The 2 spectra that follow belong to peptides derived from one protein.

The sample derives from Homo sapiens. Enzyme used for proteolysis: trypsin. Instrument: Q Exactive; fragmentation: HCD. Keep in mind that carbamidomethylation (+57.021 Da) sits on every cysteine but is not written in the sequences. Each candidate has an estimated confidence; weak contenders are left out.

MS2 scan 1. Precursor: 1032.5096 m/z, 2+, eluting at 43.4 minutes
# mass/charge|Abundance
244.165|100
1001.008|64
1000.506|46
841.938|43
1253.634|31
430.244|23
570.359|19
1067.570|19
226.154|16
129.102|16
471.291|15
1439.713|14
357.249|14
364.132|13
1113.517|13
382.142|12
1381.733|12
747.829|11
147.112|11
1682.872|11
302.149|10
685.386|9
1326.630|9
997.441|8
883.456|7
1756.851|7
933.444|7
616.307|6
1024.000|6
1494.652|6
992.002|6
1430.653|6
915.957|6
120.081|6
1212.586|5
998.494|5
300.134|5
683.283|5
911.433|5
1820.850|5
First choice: FSM[Oxidation]PGFKGEGPEVDVNLPK (99%)
Interpreted peaks: 244.165 y2+ | 1001.008 parent-CH4SO++ 13C | 1000.506 parent-CH4SO++ | 841.938 y16++ | 1253.634 y12+ | 430.244 internal-PGFK | 570.359 y5+ | 1067.570 y10+ | 226.154 y2-H2O+ | 129.102 y1-H2O+ | 471.291 y4+ | 357.249 y3+ | 364.132 b3-H2O+ | 382.142 b3+ | 1381.733 y13+ | 747.829 b14++ | 147.112 y1+ | 1682.872 y16+ | 302.149 internal-PGF | 685.386 y6+ | 997.441 b9+ | 1756.851 b17-CH4SO+ | 933.444 b9-CH4SO+ | 616.307 internal-PGFKGE | 1024.000 parent-NH3++ | 1494.652 b14+ | 1430.653 b14-CH4SO+ | 120.081 imm F | 683.283 b6+ | 1820.850 b17+

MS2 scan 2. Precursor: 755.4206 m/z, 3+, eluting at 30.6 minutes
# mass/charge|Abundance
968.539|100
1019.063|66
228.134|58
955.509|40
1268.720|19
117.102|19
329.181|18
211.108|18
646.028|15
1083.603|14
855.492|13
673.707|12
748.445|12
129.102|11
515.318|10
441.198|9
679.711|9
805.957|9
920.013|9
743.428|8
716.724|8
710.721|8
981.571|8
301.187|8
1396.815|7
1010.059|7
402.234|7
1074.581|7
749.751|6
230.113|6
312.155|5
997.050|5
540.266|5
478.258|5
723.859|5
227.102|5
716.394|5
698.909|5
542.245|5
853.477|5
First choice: VQTPEVDVKGKKPDIDITGPK (99%)
Interpreted peaks: 968.539 y18++ | 1019.063 y19++ | 228.134 b2+ | 955.509 y9+ | 1268.720 y12+ | 329.181 b3+ | 211.108 b2-NH3+ | 646.028 y18+++ | 1083.603 y10+ | 855.492 y16++ | 748.445 y14++ | 129.102 y1-H2O+ | 515.318 y5+ | 441.198 internal-PEVD | 679.711 y19+++ | 805.957 y15++ | 920.013 y17++ | 743.428 y7+ | 301.187 y3+ | 1396.815 y13+ | 1010.059 y19-H2O++ | 402.234 y4+ | 1074.581 y20-NH3++ | 749.751 parent-NH3+++ | 230.113 internal-QT | 312.155 b3-NH3+ | 540.266 internal-PEVDV | 478.258 y9++ | 227.102 internal-PE | 698.909 y13++

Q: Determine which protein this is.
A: Neuroblast differentiation-associated protein AHNAK (AHNAK, Q09666).